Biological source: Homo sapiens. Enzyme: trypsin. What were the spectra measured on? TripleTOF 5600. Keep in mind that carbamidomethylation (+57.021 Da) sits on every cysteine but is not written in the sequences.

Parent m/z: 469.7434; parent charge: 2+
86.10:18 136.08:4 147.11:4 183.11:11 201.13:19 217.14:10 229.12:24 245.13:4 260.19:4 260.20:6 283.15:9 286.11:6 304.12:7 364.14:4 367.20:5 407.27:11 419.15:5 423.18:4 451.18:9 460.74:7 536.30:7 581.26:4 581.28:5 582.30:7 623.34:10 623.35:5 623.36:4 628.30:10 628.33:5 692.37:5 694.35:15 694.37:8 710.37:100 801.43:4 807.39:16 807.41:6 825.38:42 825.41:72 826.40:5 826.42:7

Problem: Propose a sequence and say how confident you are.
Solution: LDSSEFLK
Certainty: 0.99

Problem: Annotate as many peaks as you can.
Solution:
86.10  imm(L/I)
147.11  y1
201.13  a2
229.12  b2
286.11  int(SSE-18)
304.12  int(SSE)
407.27  y3
451.18  int(SSEF)
460.74  prec-18^2+
536.30  y4
623.34  y5
692.37  y6-18
710.37  y6
807.39  y7-18
825.41  y7

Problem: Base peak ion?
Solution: The ion observed at m/z 710.37 is y6. It represents the last 6 residues (SSEFLK), charge 1+.

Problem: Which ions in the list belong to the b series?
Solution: b2.